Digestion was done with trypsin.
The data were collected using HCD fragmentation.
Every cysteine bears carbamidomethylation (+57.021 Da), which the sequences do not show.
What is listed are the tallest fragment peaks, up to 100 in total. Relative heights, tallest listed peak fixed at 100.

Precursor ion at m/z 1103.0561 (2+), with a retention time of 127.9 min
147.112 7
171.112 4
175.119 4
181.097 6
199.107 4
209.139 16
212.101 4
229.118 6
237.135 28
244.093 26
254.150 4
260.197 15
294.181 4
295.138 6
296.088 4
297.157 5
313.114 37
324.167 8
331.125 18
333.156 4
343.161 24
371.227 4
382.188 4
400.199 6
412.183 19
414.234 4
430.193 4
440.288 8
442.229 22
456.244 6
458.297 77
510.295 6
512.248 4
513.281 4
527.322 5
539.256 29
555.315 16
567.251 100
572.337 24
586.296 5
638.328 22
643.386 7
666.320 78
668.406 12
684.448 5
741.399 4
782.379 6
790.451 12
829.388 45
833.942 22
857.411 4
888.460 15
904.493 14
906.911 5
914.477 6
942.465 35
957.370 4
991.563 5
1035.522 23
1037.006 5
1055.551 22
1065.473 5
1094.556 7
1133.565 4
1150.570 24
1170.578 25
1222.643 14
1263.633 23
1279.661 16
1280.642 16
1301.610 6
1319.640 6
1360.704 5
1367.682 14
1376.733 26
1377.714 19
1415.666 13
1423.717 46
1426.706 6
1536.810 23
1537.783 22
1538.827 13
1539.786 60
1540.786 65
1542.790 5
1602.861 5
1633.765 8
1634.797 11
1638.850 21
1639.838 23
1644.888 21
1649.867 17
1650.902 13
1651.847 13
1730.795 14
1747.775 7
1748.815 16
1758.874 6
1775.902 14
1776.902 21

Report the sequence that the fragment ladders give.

A neutral mass of 2204.098 Da follows from the precursor at m/z 1103.0561 with charge 2+.

The y series is read from the C-terminus and starts from water plus a proton (19.018):
y1 147.112: +128.094 = K
y2 260.197: +113.085 = L/I
y4 458.297: +198.100 = a gap that fits P + T (order open)
y5 572.337: +114.040 = N
y6 643.386: +71.049 = A
y7 790.451: +147.065 = F
y8 904.493: +114.042 = N
y9 1035.522: +131.029 = M
y11 1263.633: +228.111 = a gap that fits D + L/I, or E + V, or M + P (order open)
y12 1376.733: +113.100 = L/I
y13 1539.786: +163.053 = Y
y14 1638.850: +99.064 = V
y15 1775.902: +137.052 = H
MH+ - last y ion: 429.20 = residues left unassigned

b series, reading in from the N-terminus, initial value a proton (1.007):
b2 244.093: +243.086 = a gap that fits D + Q, or E + N, or G + W (order open)
b3 331.125: +87.032 = S
b4 430.193: +99.068 = V
b5 567.251: +137.058 = H
b6 666.320: +99.069 = V
b7 829.388: +163.068 = Y
b8 942.465: +113.077 = L/I
b9 1055.551: +113.086 = L/I
b10 1170.578: +115.027 = D
b11 1301.610: +131.032 = M
b12 1415.666: +114.056 = N
b14 1633.765: +218.099 = a gap that fits A + F (order open)

What the steps support is <243.086>SVHVYLLDMNFAN<198.100>LK; they leave the rest open. L = Leu or Ile.

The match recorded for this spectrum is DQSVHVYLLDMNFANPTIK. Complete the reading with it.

DQ weighs 243.086, for the gap of 243.086.
PT weighs 198.100, for the gap of 198.100.
Whole peptide: calculated 2204.094 Da, measured 2204.098.

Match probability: 99%
Ion assignments: 147.11 y1, 260.20 y2, 458.30 y4, 572.34 y5, 643.39 y6, 790.45 y7, 904.49 y8, 1035.52 y9, 1150.57 y10, 1263.63 y11, 1376.73 y12, 1539.79 y13, 1638.85 y14, 1775.90 y15, 888.46 y15^2, 244.09 b2, 331.13 b3, 430.19 b4, 567.25 b5, 666.32 b6, 829.39 b7, 942.47 b8, 1055.55 b9, 1170.58 b10, 1301.61 b11, 1415.67 b12, 1633.77 b14, 440.29 y4-18, 555.32 y5-17, 1758.87 y15-17, 313.11 b3-18, 412.18 b4-18, 1730.80 b15-17, 539.26 a5, 638.33 a6, 914.48 a8, 1094.56 precursor-17^2, 171.11 internal PT-28, 181.10 internal PT-18, 199.11 internal PT, 209.14 internal VH-28, 212.10 internal NP, 237.14 internal VH, 324.17 internal SVH, 333.16 internal NFA, 400.20 internal HVY, 513.28 internal HVYL, 1540.79 y13 M+1, 1776.90 y15 M+1
Another precursor seems to contribute: VENVIIIGSGPAGLTSAIYSSR [z=2] - 175.12 y1, 229.12 b2, 343.16 b3, 442.23 b4, 512.25 y4, 1222.64 y12, 1279.66 y13, 1423.72 y15, 1536.81 y16